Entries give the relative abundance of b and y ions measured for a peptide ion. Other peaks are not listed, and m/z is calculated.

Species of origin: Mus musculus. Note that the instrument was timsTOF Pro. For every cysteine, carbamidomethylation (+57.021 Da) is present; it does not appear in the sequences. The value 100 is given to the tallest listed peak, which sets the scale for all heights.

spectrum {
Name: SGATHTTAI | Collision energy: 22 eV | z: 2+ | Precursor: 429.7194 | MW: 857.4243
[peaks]
454.204 : 28 = b5
555.252 : 66 = b6
643.341 : 100 = y6
656.300 : 59 = b7
714.378 : 42 = y7
727.337 : 94 = b8
771.400 : 85 = y8
}

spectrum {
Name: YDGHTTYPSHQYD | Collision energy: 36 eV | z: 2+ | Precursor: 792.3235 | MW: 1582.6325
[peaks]
425.167 : 9 = y3
562.226 : 20 = y4
574.226 : 58 = b5
675.273 : 36 = b6
746.310 : 100 = y6
838.337 : 30 = b7
1010.421 : 67 = y8
1022.421 : 9 = b9
}

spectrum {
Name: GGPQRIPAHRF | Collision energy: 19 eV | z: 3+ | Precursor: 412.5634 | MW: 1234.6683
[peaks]
305.177 : 19 = b6^2
314.172 : 29 = y5^2
322.187 : 7 = y2
340.162 : 10 = b4
353.703 : 9 = b7^2
389.222 : 7 = b8^2
448.764 : 12 = y7^2
457.751 : 7 = b9^2
459.246 : 19 = y3
496.263 : 24 = b5
512.794 : 22 = y8^2
530.283 : 15 = y4
535.802 : 9 = b10^2
561.320 : 52 = y9^2
589.831 : 9 = y10^2
609.347 : 31 = b6
627.336 : 100 = y5
740.420 : 6 = y6
777.437 : 1 = b8
}

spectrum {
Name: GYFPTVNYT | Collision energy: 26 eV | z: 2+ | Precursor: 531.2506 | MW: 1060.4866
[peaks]
368.160 : 100 = b3
397.172 : 85 = y3
465.213 : 31 = b4
566.261 : 58 = b5
665.329 : 69 = b6
694.341 : 84 = y6
779.372 : 78 = b7
841.409 : 79 = y7
942.436 : 45 = b8
}

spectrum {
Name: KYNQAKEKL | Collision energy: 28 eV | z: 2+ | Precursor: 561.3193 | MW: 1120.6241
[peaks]
389.239 : 55 = y3
406.208 : 93 = b3
517.334 : 85 = y4
588.372 : 67 = y5
605.304 : 58 = b5
716.430 : 44 = y6
733.399 : 85 = b6
830.473 : 100 = y7
862.442 : 28 = b7
990.537 : 67 = b8
993.536 : 51 = y8
}

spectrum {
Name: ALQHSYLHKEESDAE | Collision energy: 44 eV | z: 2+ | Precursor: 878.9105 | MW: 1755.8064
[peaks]
450.246 : 62 = b4
537.278 : 65 = b5
550.199 : 100 = y5
679.242 : 64 = y6
700.341 : 73 = b6
807.337 : 97 = y7
813.425 : 48 = b7
944.396 : 48 = y8
950.484 : 30 = b8
1057.480 : 36 = y9
}

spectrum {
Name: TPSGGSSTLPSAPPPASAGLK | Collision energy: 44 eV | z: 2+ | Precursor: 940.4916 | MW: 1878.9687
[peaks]
317.218 : 77 = y3
388.255 : 68 = y4
400.183 : 59 = b5
475.287 : 88 = y5
487.215 : 72 = b6
546.325 : 57 = y6
574.247 : 26 = b7
643.377 : 27 = y7
675.294 : 60 = b8
740.430 : 25 = y8
788.378 : 100 = b9
837.483 : 72 = y9
908.520 : 35 = y10
972.463 : 48 = b11
995.552 : 46 = y11
1043.500 : 72 = b12
1092.605 : 75 = y12
}

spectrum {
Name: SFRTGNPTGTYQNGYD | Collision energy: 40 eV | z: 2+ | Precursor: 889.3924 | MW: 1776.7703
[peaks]
354.130 : 100 = y3
596.231 : 100 = y5
663.321 : 60 = b6
759.294 : 65 = y6
760.374 : 96 = b7
861.421 : 58 = b8
918.443 : 32 = b9
1018.411 : 27 = y9
1019.490 : 65 = b10
}

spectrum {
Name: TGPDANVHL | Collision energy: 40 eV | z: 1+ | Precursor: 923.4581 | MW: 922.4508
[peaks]
442.193 : 40 = b5
553.309 : 100 = y5
556.236 : 92 = b6
655.305 : 85 = b7
765.389 : 58 = y7
792.363 : 57 = b8
822.410 : 77 = y8
}